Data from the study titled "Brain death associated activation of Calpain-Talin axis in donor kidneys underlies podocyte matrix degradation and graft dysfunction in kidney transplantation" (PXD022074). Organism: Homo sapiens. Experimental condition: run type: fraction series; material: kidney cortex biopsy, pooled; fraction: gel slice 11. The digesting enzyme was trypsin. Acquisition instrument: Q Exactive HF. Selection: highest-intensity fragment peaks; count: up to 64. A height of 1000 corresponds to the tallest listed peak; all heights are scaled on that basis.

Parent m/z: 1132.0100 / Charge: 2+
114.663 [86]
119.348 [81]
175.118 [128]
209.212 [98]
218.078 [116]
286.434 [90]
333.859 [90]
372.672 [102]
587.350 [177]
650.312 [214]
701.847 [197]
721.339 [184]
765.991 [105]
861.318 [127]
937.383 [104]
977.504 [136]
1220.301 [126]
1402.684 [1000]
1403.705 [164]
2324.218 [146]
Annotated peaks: {"175.118": "y(1) +R", "650.312": "y(6)", "721.339": "y(7) +A", "977.504": "y(9) +QK", "1402.684": "y(13)", "701.847": "y(13)++", "861.318": "b(8)"}
Top candidate: TQESGDQDPQEAQKASSATER
ID confidence: probable, 90%
Alternatives: none
Mods: none; Calculated mass: 2261.9996 Da; Precursor error: +2.6 ppm; Intensity explained: 57%; Bonds covered: 5 of 20; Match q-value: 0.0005; Organism: Homo sapiens; Stretches of unproven order: T1-D8, P9-A12, Q13-K14, S16-E20